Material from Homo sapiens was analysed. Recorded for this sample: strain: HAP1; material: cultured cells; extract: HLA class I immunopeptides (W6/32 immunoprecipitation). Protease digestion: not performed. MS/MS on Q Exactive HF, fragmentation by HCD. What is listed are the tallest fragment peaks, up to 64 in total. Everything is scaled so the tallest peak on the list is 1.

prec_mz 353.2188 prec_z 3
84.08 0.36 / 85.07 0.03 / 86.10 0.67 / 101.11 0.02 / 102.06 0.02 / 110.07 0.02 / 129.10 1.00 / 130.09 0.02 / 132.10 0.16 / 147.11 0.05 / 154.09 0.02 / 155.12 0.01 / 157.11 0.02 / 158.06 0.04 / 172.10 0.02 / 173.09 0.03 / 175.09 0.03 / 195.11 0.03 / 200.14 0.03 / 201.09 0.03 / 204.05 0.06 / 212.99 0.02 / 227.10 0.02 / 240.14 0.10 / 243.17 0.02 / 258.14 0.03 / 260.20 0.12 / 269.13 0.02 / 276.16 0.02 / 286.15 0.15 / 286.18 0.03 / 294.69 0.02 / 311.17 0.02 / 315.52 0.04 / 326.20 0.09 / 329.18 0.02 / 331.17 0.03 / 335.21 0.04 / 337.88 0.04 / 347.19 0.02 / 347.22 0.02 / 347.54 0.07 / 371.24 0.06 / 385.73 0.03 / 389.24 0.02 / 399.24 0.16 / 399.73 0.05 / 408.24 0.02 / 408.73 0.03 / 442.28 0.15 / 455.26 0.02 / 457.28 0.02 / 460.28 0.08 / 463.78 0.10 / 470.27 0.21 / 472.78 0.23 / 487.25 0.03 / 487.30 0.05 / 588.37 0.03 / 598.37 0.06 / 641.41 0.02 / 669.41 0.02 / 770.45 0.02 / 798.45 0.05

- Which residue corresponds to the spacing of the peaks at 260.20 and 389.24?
  gap=129.04; residue=glutamate (E); residue mass=129.04

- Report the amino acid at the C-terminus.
  L/I, that is, leucine or isoleucine.

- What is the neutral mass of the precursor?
  M = (m/z − 1.00728) × 3 = 1056.635 Da.

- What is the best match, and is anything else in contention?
  RELAKAEKL
Posterior probability: 99%

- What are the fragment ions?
  84.08 [K-NH3 immonium], 86.10 [L/I immonium], 101.11 [K immonium], 102.06 [E immonium], 132.10 [y1], 173.09 [internal AE-CO], 200.14 [internal AK], 201.09 [internal AE], 240.14 [internal EK-H2O], 243.17 [y2-NH3], 258.14 [internal EK], 260.20 [y2], 269.13 [b2-NH3], 286.15 [b2], 286.18 [y5-NH3 2+], 294.69 [y5 2+], 311.17 [internal KAE-H2O], 326.20 [b6-H2O 2+], 329.18 [internal KAE], 335.21 [b6 2+], 347.22 [parent-H2O 3+], 347.54 [parent-NH3 3+], 371.24 [a3], 389.24 [y3], 399.24 [b3], 399.73 [b7 2+], 442.28 [a4], 455.26 [b8-NH3 2+], 457.28 [internal KAEK], 460.28 [y4], 463.78 [b8 2+], 470.27 [b4], 588.37 [y5], 598.37 [b5], 641.41 [a6], 669.41 [b6], 770.45 [a7], 798.45 [b7]

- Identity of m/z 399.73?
  The signal at m/z 399.73 corresponds to b7 2+, namely the first 7 residues (RELAKAE), charge 2+.

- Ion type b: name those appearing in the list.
  b2, b3, b4, b5, b6, b7 and b8.